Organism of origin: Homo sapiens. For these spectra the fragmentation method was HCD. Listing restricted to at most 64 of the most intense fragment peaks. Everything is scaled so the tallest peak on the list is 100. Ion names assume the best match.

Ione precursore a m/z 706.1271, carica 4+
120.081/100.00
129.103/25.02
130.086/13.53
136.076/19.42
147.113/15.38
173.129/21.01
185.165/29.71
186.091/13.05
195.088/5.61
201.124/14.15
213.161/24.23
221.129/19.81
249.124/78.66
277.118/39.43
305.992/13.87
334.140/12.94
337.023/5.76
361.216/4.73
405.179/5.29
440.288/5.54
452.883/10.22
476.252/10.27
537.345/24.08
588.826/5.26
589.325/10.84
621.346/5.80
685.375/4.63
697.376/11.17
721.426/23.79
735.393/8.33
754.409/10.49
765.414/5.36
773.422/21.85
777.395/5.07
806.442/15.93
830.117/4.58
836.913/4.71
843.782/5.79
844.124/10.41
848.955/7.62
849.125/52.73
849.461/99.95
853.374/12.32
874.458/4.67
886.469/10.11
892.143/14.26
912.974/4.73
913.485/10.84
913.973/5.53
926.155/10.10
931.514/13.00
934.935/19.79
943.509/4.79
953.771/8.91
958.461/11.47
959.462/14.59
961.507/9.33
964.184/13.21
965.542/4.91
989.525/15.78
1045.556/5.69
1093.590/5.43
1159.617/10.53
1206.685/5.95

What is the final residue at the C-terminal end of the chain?
Lysine, K.

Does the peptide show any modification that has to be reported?
None.

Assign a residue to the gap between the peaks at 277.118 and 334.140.
Gap 57.022: glycine (G), residue mass 57.021.

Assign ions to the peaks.
120.081 -> immonium F | 849.461 -> y23³⁺ M+1 | 249.124 -> a2 | 849.125 -> y23³⁺ | 277.118 -> b2 | 129.103 -> y1-H2O | 537.345 -> y5 | 721.426 -> y7 | 773.422 -> y20³⁺ | 136.076 -> immonium Y | 806.442 -> y21³⁺ | 147.113 -> y1 | 892.143 -> y24³⁺ | 130.086 -> y1-NH3 | 931.514 -> y16²⁺ | 334.140 -> b3 | 697.376 -> y18³⁺ | 1159.617 -> y20²⁺ | 476.252 -> internal PSPPP | 1206.685 -> y11 | 621.346 -> y16³⁺ | 1045.556 -> y18²⁺ | 440.288 -> y4 | 1093.590 -> y10 | 405.179 -> b4 | 361.216 -> y7²⁺ | 685.375 -> y12²⁺ | 830.117 -> y22³⁺

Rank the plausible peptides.
FEGAVDLLDKLNHYLEDKPSPPPVK
Posterior probability: 0.99

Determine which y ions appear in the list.
y1, y4, y5, y7, y10, y11, y12, y16, y18, y20, y21, y22, y23 and y24.